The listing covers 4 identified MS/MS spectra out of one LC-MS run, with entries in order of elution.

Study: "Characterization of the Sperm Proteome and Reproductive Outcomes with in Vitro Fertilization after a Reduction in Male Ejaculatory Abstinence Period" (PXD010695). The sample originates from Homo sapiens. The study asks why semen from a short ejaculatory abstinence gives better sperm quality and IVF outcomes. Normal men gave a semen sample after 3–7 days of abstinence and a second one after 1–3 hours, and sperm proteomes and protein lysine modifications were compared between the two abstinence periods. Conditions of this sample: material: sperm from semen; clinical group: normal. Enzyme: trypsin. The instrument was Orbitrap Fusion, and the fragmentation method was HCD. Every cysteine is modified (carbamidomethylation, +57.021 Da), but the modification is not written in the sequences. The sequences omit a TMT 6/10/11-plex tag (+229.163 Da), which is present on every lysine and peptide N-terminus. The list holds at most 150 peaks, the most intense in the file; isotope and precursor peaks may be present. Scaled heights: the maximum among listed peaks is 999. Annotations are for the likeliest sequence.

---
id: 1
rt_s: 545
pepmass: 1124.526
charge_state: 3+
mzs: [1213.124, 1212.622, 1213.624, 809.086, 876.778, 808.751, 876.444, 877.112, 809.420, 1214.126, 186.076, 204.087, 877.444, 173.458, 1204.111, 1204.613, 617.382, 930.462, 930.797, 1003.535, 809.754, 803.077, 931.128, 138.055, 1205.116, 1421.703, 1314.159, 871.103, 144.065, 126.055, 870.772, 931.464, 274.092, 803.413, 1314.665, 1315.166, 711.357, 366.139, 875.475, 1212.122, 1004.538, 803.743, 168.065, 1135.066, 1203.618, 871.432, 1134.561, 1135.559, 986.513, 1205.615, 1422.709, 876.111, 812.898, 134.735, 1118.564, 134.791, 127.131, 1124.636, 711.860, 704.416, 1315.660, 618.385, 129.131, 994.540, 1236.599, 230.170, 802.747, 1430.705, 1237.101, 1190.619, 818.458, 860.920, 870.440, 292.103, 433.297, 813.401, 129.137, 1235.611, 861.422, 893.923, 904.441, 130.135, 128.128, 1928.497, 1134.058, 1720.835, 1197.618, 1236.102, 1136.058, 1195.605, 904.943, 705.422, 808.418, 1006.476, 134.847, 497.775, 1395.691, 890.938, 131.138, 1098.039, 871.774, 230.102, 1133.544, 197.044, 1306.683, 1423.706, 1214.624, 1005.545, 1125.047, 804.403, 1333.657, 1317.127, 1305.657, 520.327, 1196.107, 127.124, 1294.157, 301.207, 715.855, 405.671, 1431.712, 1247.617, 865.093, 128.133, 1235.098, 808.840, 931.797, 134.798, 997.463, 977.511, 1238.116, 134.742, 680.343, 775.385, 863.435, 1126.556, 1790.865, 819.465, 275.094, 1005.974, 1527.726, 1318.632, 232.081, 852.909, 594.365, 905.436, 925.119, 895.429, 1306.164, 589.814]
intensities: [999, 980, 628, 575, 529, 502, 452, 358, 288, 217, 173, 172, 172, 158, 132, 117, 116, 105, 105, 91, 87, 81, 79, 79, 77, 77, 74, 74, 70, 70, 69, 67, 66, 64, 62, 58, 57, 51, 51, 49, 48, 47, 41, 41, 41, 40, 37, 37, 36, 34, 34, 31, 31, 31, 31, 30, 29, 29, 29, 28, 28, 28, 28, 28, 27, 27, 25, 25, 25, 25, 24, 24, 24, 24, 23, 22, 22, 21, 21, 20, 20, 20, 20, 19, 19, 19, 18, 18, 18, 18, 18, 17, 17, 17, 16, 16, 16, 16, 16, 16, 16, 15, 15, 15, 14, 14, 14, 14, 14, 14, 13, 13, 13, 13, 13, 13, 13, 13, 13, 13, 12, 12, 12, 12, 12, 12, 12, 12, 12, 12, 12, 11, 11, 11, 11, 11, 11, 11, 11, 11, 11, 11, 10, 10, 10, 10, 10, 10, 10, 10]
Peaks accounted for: 433.297 y2, 520.327 y3, 617.382 y4, 704.416 y5, 818.458 y6, 875.475 y7, 1003.535 y8, 1118.564 y9, 1333.657 y11, 1430.705 y12, 715.855 y12++, 301.207 b1, 594.365 b3, 994.540 b7, 497.775 b7++, 589.814 b9++, 1306.683 b10, 1421.703 b11, 711.357 b11++, 775.385 b12++, 1720.835 b14, 860.920 b14++, 904.441 b15++, 986.513 y8-NH3, 1527.726 y13-NH3, 977.511 b7-NH3, 895.429 b15-H2O++, 138.055 HexNAc fragment, 144.065 HexNAc fragment, 168.065 HexNAc-2H2O, 186.076 HexNAc-H2O, 204.087 HexNAc, 274.092 NeuAc-H2O, 292.103 NeuAc, 366.139 HexHexNAc, 808.751 Y0+++, 876.444 Y1+++, 1212.622 Y0++, 1314.159 Y1++, 230.170 tag ion, 127.124 tag reporter, 127.131 tag reporter, 128.128 tag reporter, 128.133 tag reporter, 129.131 tag reporter, 129.137 tag reporter, 130.135 tag reporter, 131.138 tag reporter, 275.094 NeuAc-H2O isotope, 618.385 y4 isotope, 705.422 y5 isotope, 711.860 b11++ isotope, 809.086 Y0+++ isotope, 809.420 Y0+++ 2nd isotope, 809.754 Y0+++ 3rd isotope, 819.465 y6 isotope, 861.422 b14++ isotope, 876.778 Y1+++ isotope, 877.112 Y1+++ 2nd isotope, 877.444 Y1+++ 3rd isotope, 904.943 b15++ isotope, 1004.538 y8 isotope, 1005.545 y8 2nd isotope, 1213.124 Y0++ isotope, 1213.624 Y0++ 2nd isotope, 1214.126 Y0++ 3rd isotope, 1314.665 Y1++ isotope, 1315.166 Y1++ 2nd isotope, 1315.660 Y1++ 3rd isotope, 1422.709 b11 isotope, 1423.706 b11 2nd isotope, 1431.712 y12 isotope
Peptide call: AHRGTQNPSQDQGNSPSGK with O-linked sugar of composition HexNAc1Hex1NeuAc2 (+947.323 Da) (unlocalised)
Estimated probability: 0.90

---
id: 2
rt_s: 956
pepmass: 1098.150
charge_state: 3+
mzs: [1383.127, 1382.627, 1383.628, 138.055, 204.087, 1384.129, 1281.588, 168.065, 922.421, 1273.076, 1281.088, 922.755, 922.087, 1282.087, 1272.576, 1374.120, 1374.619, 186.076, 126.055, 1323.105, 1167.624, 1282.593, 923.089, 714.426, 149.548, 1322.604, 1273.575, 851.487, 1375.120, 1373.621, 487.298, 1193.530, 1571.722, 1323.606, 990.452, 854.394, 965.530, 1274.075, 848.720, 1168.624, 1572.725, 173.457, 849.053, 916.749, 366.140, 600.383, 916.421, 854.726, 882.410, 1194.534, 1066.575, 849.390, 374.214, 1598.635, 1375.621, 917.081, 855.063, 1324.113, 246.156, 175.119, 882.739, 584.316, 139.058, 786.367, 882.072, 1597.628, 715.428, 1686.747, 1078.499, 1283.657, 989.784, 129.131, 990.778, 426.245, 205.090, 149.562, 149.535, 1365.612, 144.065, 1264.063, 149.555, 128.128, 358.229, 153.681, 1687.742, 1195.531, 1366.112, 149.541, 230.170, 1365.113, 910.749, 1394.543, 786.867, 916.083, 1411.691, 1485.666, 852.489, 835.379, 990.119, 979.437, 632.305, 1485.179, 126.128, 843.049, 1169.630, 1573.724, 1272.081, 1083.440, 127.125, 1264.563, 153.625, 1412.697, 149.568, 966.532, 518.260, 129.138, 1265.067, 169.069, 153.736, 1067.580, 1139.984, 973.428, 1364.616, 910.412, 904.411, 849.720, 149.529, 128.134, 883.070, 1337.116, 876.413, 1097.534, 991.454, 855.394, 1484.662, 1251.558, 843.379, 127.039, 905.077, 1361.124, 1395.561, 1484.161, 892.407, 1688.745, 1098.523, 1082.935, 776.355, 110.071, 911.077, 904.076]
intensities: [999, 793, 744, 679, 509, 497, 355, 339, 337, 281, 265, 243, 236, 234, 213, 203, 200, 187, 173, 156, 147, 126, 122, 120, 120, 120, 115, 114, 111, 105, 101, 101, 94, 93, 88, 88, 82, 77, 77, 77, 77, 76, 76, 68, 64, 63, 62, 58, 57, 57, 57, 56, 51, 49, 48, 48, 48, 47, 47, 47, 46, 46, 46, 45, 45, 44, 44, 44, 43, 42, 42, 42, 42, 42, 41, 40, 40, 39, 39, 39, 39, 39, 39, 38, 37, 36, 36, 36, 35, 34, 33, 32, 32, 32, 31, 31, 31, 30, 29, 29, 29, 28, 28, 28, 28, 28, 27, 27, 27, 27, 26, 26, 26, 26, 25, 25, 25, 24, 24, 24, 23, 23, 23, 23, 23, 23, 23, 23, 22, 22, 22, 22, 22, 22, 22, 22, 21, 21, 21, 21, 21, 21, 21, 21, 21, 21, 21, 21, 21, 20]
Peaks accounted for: 175.119 y1, 246.156 y2, 374.214 y3, 487.298 y4, 600.383 y5, 714.426 y6, 851.487 y7, 426.245 y7++, 965.530 y8, 1066.575 y9, 1167.624 y10, 584.316 y10++, 1411.691 y12, 1571.722 y13, 786.367 y13++, 1686.747 y14, 358.229 b2, 518.260 b3, 632.305 b4, 776.355 b6, 990.452 b8, 1394.543 b11, 973.428 b8-NH3, 138.055 HexNAc fragment, 144.065 HexNAc fragment, 168.065 HexNAc-2H2O, 186.076 HexNAc-H2O, 204.087 HexNAc, 366.140 HexHexNAc, 854.394 Y0+++, 922.087 Y1+++, 989.784 Y2+++, 1281.088 Y0++, 1382.627 Y1++, 1484.161 Y2++, 110.071 imm H, 230.170 tag ion, 126.128 tag reporter, 127.125 tag reporter, 128.128 tag reporter, 128.134 tag reporter, 129.131 tag reporter, 129.138 tag reporter, 139.058 HexNAc fragment isotope, 169.069 HexNAc-2H2O isotope, 205.090 HexNAc isotope, 715.428 y6 isotope, 786.867 y13++ isotope, 852.489 y7 isotope, 854.726 Y0+++ isotope, 855.063 Y0+++ 2nd isotope, 855.394 Y0+++ 3rd isotope, 922.421 Y1+++ isotope, 922.755 Y1+++ 2nd isotope, 923.089 Y1+++ 3rd isotope, 966.532 y8 isotope, 990.119 Y2+++ isotope, 991.454 b8 isotope, 1067.580 y9 isotope, 1168.624 y10 isotope, 1169.630 y10 2nd isotope, 1281.588 Y0++ isotope, 1282.087 Y0++ 2nd isotope, 1282.593 Y0++ 3rd isotope, 1383.127 Y1++ isotope, 1383.628 Y1++ 2nd isotope, 1384.129 Y1++ 3rd isotope, 1412.697 y12 isotope, 1484.662 Y2++ isotope, 1572.725 y13 isotope, 1573.724 y13 2nd isotope, 1687.742 y14 isotope, 1688.745 y14 2nd isotope
Peptide call: GACN[+730.2644]GSVDCEDTTNHNILQAR picked at isotope +1
Estimated probability: 0.90
Modified residues: an N-glycan of composition HexNAc2Hex2 on N4
Chemical formula: C126[13C]4H212N35[15N]O59S2
Theoretical neutral mass: 3290.4241 Da
Cleavages seen: 17 of 20
Source protein: Zona pellucida-binding protein 2 (ZPBP2, Q6X784)
Protein positions: 218-238

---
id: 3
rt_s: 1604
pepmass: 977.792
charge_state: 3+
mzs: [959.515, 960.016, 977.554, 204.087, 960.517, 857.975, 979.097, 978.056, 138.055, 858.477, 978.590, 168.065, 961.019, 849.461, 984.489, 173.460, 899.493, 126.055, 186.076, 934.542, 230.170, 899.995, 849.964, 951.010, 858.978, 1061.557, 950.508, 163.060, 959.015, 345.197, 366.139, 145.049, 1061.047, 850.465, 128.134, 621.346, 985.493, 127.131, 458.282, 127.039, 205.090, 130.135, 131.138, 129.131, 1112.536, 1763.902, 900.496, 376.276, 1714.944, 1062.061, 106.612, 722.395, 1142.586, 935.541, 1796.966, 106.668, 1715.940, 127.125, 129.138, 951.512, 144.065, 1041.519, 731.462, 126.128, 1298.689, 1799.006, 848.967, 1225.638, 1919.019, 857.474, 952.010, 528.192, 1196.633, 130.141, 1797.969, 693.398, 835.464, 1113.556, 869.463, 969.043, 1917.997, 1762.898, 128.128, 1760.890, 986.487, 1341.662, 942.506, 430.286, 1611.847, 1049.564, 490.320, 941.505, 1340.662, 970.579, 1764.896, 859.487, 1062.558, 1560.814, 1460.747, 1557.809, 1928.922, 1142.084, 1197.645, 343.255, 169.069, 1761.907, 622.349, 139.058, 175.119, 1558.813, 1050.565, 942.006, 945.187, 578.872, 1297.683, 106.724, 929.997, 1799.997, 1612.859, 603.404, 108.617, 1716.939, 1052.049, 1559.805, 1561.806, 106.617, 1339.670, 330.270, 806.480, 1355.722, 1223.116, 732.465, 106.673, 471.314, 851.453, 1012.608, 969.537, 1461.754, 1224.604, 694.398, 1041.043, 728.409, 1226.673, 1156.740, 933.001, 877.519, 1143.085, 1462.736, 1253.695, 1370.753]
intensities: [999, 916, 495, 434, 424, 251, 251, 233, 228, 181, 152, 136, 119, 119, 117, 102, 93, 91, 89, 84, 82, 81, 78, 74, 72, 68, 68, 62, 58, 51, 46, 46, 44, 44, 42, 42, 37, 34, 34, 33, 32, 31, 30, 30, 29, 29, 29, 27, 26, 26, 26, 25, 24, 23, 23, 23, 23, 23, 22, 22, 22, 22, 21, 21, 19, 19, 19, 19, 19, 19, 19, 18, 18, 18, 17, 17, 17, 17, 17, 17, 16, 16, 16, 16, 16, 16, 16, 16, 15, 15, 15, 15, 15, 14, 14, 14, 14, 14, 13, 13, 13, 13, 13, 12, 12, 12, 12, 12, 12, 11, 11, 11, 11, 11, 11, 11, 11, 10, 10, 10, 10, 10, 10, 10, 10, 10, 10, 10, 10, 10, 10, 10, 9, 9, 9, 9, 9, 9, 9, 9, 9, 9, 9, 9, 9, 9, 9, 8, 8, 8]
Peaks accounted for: 376.276 y1, 490.320 y2, 603.404 y3, 731.462 y5, 345.197 b1, 458.282 b2, 621.346 b3, 722.395 b4, 869.463 b5, 984.489 b6, 1041.519 b7, 1225.638 b9, 430.286 a2, 694.398 a4, 1197.645 a9, 138.055 HexNAc fragment, 144.065 HexNAc fragment, 168.065 HexNAc-2H2O, 186.076 HexNAc-H2O, 204.087 HexNAc, 366.139 HexHexNAc, 528.192 Hex2HexNAc, 857.975 Y0++, 959.515 Y1++, 1061.047 Y2++, 1142.084 Y3++, 1714.944 Y0, 230.170 tag ion, 126.128 tag reporter, 127.125 tag reporter, 127.131 tag reporter, 128.128 tag reporter, 128.134 tag reporter, 129.131 tag reporter, 129.138 tag reporter, 130.135 tag reporter, 130.141 tag reporter, 131.138 tag reporter, 139.058 HexNAc fragment isotope, 169.069 HexNAc-2H2O isotope, 205.090 HexNAc isotope, 622.349 b3 isotope, 732.465 y5 isotope, 858.477 Y0++ isotope, 858.978 Y0++ 2nd isotope, 859.487 Y0++ 3rd isotope, 960.016 Y1++ isotope, 960.517 Y1++ 2nd isotope, 961.019 Y1++ 3rd isotope, 985.493 b6 isotope, 1061.557 Y2++ isotope, 1062.061 Y2++ 2nd isotope, 1062.558 Y2++ 3rd isotope, 1142.586 Y3++ isotope, 1143.085 Y3++ 2nd isotope, 1715.940 Y0 isotope, 1716.939 Y0 2nd isotope
Peptide call: DIYTFDGALN[+1216.4229]K
Estimated probability: 0.90
Modified residues: an N-glycan of composition HexNAc2Hex5 on N10
Chemical formula: C119[13C]8H201N17[15N]2O58
Theoretical neutral mass: 2930.3572 Da
Cleavages seen: 10 of 10
Source protein: Leukocyte surface antigen CD47 (CD47, Q08722)
Protein positions: 64-74

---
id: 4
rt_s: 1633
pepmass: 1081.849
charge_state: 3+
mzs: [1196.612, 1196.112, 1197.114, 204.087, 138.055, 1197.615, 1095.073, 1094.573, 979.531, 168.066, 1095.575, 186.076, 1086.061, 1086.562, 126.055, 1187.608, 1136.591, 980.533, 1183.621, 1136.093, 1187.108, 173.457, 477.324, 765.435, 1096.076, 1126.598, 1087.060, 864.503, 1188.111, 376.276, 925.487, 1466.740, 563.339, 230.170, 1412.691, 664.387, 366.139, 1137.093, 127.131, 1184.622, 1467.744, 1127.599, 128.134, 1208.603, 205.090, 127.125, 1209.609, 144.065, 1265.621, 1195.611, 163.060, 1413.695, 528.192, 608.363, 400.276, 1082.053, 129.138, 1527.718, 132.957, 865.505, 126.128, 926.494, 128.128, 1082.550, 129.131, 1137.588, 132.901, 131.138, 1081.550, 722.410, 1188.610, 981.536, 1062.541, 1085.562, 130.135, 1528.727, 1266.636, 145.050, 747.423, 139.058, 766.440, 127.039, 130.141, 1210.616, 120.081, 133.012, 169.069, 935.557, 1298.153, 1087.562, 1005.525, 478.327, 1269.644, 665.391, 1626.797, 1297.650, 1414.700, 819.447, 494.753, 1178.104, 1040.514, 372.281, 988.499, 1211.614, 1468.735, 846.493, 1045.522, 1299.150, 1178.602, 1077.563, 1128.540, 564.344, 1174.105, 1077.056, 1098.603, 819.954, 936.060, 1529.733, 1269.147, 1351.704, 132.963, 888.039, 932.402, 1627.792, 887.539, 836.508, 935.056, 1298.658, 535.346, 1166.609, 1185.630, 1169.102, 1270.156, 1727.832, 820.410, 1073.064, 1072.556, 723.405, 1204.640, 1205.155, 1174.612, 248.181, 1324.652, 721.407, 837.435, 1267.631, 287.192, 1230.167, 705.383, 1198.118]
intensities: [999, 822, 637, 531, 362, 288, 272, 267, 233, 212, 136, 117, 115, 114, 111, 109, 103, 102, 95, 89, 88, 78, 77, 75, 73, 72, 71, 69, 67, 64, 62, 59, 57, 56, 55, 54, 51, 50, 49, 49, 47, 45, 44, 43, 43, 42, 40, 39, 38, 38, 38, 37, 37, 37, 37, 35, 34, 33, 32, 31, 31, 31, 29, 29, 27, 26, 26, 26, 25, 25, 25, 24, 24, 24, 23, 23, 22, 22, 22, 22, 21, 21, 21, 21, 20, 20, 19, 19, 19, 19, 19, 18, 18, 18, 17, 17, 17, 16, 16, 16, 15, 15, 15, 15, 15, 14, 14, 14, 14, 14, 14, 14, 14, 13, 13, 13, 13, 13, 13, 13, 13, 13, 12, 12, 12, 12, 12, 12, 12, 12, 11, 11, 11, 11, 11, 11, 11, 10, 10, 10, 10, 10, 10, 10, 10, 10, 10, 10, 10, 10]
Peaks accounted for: 376.276 y1, 477.324 y2, 608.363 y3, 722.410 y4, 837.435 y5, 1005.525 y7, 1062.541 y8, 1324.652 y10, 287.192 b1, 400.276 b2, 563.339 b3, 664.387 b4, 765.435 b5, 864.503 b6, 979.531 b7, 1126.598 b8, 1183.621 b9, 1351.704 b11, 1466.740 b12, 705.383 y4-NH3, 820.410 y5-NH3, 988.499 y7-NH3, 494.753 y7-NH3++, 1045.522 y8-NH3, 747.423 b5-H2O, 846.493 b6-H2O, 372.281 a2, 535.346 a3, 836.508 a6, 1098.603 a8, 138.055 HexNAc fragment, 144.065 HexNAc fragment, 168.066 HexNAc-2H2O, 186.076 HexNAc-H2O, 204.087 HexNAc, 366.139 HexHexNAc, 528.192 Hex2HexNAc, 1094.573 Y0++, 1196.112 Y1++, 1297.650 Y2++, 120.081 imm F, 230.170 tag ion, 126.128 tag reporter, 127.125 tag reporter, 127.131 tag reporter, 128.128 tag reporter, 128.134 tag reporter, 129.131 tag reporter, 129.138 tag reporter, 130.135 tag reporter, 130.141 tag reporter, 131.138 tag reporter, 139.058 HexNAc fragment isotope, 169.069 HexNAc-2H2O isotope, 205.090 HexNAc isotope, 478.327 y2 isotope, 564.344 b3 isotope, 665.391 b4 isotope, 766.440 b5 isotope, 865.505 b6 isotope, 980.533 b7 isotope, 981.536 b7 2nd isotope, 1095.073 Y0++ isotope, 1095.575 Y0++ 2nd isotope, 1096.076 Y0++ 3rd isotope, 1127.599 b8 isotope, 1184.622 b9 isotope, 1185.630 b9 2nd isotope, 1196.612 Y1++ isotope, 1197.114 Y1++ 2nd isotope, 1197.615 Y1++ 3rd isotope, 1298.153 Y2++ isotope, 1298.658 Y2++ 2nd isotope, 1299.150 Y2++ 3rd isotope, 1467.744 b12 isotope, 1468.735 b12 2nd isotope
Peptide call: GLYTTVDFGPADNMTK, glycosylated (about 1054 Da of glycan, composition uncertain), taking the precursor as the M+1 isotope peak
Estimated probability: 0.90